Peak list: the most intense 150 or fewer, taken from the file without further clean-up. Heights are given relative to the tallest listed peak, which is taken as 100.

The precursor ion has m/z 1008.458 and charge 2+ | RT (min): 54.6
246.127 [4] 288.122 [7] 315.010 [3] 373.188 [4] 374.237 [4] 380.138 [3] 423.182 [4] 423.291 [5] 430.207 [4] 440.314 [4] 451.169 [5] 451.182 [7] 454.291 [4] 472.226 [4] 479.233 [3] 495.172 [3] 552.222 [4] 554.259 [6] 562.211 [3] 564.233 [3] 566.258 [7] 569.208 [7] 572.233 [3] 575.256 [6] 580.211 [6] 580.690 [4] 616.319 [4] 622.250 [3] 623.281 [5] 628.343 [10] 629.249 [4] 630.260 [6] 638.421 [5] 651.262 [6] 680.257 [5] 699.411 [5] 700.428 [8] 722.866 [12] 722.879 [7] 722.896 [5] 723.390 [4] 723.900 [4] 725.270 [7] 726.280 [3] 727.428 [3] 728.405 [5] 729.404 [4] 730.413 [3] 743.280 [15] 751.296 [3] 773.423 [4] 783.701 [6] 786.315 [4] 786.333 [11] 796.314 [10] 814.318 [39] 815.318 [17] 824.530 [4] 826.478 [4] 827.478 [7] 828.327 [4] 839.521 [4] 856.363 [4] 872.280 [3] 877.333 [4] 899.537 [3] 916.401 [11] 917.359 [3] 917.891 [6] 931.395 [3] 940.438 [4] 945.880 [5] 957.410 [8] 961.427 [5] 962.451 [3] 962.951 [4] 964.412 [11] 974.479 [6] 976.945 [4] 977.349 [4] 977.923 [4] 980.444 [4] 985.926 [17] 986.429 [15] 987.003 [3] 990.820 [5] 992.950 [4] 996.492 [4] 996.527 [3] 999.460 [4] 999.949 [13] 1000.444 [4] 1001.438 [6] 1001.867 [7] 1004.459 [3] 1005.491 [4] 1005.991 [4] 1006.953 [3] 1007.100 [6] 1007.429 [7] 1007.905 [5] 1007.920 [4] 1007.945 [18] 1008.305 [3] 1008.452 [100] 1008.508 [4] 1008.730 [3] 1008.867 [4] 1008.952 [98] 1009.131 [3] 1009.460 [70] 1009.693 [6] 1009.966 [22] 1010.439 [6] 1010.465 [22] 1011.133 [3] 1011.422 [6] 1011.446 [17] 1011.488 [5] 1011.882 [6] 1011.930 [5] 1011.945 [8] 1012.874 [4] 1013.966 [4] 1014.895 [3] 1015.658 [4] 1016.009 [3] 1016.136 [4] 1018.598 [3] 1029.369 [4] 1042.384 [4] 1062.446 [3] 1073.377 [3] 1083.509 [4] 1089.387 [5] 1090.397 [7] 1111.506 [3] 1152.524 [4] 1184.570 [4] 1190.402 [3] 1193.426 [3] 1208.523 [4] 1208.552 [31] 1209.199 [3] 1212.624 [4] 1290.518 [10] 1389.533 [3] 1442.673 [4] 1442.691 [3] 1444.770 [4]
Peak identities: y4 = 572.233 | y5 = 629.249 | y9 = 1089.387 | y16²⁺ = 916.401 | b6 = 628.343 | b8 = 826.478 | b11-NH3 = 1184.570 | p-H2O²⁺ = 999.460 | p-NH3²⁺ = 999.949 | p²⁺ = 1008.452 | p-NH3²⁺ isotope = 1000.444
Proposed peptide: ALGLLC[Carbamidomethyl]VVTNC[Carbamidomethyl]GEGM[Oxidation]DYK [good]
Modifications: carbamidomethylation on C6, carbamidomethylation on C11 and oxidation on M15
Calculated monoisotopic mass: 2014.9162 Da
Observed mass: 2014.901 Da

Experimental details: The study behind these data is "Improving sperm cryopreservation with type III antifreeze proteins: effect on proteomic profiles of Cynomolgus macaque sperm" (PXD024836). Recorded for this sample: organism: Macaca fascicularis; material: sperm. Enzyme used for proteolysis: trypsin. Analysis was carried out on timsTOF Pro.